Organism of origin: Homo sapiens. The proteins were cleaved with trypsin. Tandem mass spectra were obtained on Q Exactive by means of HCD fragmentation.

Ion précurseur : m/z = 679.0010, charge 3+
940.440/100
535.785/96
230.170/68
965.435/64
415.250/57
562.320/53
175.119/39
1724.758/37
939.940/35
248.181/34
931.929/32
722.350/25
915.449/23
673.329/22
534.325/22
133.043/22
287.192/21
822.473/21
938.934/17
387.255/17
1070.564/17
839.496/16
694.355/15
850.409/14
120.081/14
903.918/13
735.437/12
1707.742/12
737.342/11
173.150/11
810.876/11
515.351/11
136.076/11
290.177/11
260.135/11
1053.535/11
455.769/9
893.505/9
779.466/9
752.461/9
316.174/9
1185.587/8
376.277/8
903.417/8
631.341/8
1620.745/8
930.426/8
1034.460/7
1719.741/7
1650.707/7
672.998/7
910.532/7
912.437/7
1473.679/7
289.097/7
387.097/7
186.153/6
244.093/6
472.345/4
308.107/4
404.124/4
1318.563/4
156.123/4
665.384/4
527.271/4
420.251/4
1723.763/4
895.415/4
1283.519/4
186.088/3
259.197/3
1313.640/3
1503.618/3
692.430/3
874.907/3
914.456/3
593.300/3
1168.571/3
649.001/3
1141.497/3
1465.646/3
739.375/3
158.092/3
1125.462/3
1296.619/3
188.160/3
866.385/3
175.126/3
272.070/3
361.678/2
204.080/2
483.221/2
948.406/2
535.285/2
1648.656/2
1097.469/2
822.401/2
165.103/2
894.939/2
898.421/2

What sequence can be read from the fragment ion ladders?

Precursor: m/z 679.0010; charge: 3+; neutral mass: 2033.981 Da.

Reading the y ions from the C-terminus, with water plus a proton (19.018) as the start:
y1 175.119: +156.101 = R
y 752.461: +577.342 = a stretch of undetermined residues
y 839.496: +87.035 = S
y 910.532: +71.036 = A
y 1070.564: +160.032 = C(+57.02)
y 1185.587: +115.023 = D
y 1313.640: +128.053 = Q
y 1473.679: +160.039 = C(+57.02)
y 1620.745: +147.066 = F
From the last y ion to the whole peptide (MH+): 414.24 = a gap that could be A + N, or G + Q, after taking off the terminal +229.16

b-ion series, N-terminus onward, starting at 1.007 (a proton):
b1 287.192: +286.185 = G with the terminal +229.16
b2 415.250: +128.058 = Q
b3 562.320: +147.070 = F
b4 722.350: +160.030 = C(+57.02)
b5 850.409: +128.059 = Q
b6 965.435: +115.026 = D
b7 1125.462: +160.027 = C(+57.02)
b 1503.618: +378.156 = a stretch of undetermined residues
From the last b ion to the whole peptide (MH+, less water): 513.36 = a gap that could be K(+229.16) + R

b 1503.618 plus y 752.461 differs from the neutral mass plus two protons by 220.08 = a gap that could be G + Y
b 1503.618 plus y 175.119 differs from the neutral mass plus two protons by 357.26 = K(+229.16)

Sequence with mass gaps: (+229.16)-GQFC(+57.02)QDC(+57.02)AS(220.08 Da)K(+229.16)R.

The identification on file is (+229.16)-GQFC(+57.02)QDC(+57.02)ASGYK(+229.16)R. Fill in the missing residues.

Gap 220.08 -> GY (220.085)
The whole peptide comes to 2033.982 Da, against 2033.981 measured.

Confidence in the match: 99%
Fragment matches:
175.12 y1+
752.46 y4+
839.50 y5+
420.25 y5++
910.53 y6+
455.77 y6++
1070.56 y7+
535.79 y7++
1185.59 y8+
593.30 y8++
1313.64 y9+
1473.68 y10+
737.34 y10++
1620.75 y11+
810.88 y11++
874.91 y12++
287.19 b1+
415.25 b2+
562.32 b3+
722.35 b4+
850.41 b5+
965.44 b6+
1125.46 b7+
1503.62 b11+
158.09 y1-NH3+
515.35 y2-NH3+
735.44 y4-NH3+
822.47 y5-NH3+
893.51 y6-NH3+
1053.54 y7-NH3+
527.27 y7-NH3++
1168.57 y8-NH3+
1296.62 y9-NH3+
866.39 y12-NH3++
948.41 b6-NH3+
259.20 a1+
387.26 a2+
534.33 a3+
694.36 a4+
1097.47 a7+
673.00 prec-H2O+++
673.33 prec-NH3+++
244.09 QD internal
289.10 C(+57.02)Q internal
308.11 FC(+57.02) internal
404.12 C(+57.02)QD internal
665.38 SGYK(+229.16) internal
120.08 imm F
133.04 imm C(cam)
136.08 imm Y
230.17 cleaved tag